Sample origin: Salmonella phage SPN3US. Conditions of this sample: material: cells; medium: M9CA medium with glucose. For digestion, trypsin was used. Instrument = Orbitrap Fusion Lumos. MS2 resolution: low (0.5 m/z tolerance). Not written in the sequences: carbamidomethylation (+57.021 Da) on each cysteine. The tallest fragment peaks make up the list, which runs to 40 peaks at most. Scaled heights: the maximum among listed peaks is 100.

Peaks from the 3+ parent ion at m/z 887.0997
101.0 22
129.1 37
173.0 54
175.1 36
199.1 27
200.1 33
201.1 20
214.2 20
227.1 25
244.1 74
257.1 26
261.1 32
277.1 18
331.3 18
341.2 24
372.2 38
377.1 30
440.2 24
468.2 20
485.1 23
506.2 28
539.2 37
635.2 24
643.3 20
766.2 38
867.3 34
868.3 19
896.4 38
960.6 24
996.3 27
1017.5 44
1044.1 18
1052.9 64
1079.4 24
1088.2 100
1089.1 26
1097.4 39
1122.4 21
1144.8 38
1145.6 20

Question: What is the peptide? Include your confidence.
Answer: DGAQLAALRPEIAQQTETMEEAMR
Confidence: confident

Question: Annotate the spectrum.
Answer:
mz,ion
173.0,b2
175.1,y1
244.1,b3
372.2,b4
377.1,y3
468.2,b5-NH3
485.1,b5
506.2,y4
539.2,b6-NH3
635.2,y5
766.2,y6
867.3,y7
868.3,y7 isotope
896.4,b9
960.6,y16++
996.3,y8
1017.5,y17++
1052.9,y18++
1079.4,y9-H2O
1088.2,y19++
1097.4,y9
1144.8,y20++

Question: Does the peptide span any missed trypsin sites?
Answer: There are none.

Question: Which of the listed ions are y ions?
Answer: y1, y3, y4, y5, y6, y7, y8, y9, y16, y17, y18, y19 and y20.